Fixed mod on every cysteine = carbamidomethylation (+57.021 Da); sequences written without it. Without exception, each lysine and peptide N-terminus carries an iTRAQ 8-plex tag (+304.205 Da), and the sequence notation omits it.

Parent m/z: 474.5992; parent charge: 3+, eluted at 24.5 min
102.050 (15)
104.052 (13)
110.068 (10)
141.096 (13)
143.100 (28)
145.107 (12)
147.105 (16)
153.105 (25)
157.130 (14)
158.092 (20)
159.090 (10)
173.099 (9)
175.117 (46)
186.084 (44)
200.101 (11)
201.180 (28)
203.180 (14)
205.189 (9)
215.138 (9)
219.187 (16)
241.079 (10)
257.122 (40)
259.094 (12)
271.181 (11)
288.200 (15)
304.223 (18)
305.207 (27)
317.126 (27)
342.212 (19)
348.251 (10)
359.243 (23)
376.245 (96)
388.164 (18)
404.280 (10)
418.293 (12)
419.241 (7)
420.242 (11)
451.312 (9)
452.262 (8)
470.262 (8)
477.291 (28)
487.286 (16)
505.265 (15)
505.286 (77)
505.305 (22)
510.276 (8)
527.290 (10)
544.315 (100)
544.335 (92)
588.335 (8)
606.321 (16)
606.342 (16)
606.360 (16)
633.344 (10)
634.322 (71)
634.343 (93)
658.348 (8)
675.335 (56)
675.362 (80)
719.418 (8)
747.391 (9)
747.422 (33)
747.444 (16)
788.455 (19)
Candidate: AEEIMGQAIR
Assignment confidence: secure, 99%
Alternative assignments: none in contention
Formula: C53[13C]7H104N17[15N]O19S; Precursor error: +7.5 ppm; Matched intensity: 53%; Cleavages seen: 8 of 9; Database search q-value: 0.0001; Order not fixed by the main ion series: G6-Q7
Peaks accounted for: 544.315 [y5]; 376.245 [b1]; 634.343 [b3]; 675.362 [y6]; 505.286 [b2]; 175.117 [y1]; 257.122 [int. GQA]; 747.422 [b4]; 477.291 [a2]; 317.126 [int. MGQ]; 359.243 [y3]; 158.092 [y1-NH3]; 342.212 [y3-NH3]; 788.455 [y7]; 388.164 [int. MGQA]; 487.286 [b2-H2O]; 606.342 [a3]; 288.200 [y2]; 104.052 [Imm-M]; 259.094 [int. EE]; 200.101 [int. QA]; 271.181 [y2-NH3]; 527.290 [y5-NH3]; 348.251 [a1]; 719.418 [a4]

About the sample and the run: Species: Arachis hypogaea. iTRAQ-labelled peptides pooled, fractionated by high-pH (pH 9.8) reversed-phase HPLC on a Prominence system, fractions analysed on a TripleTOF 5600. The digestion used trypsin. Data were collected on TripleTOF 5600.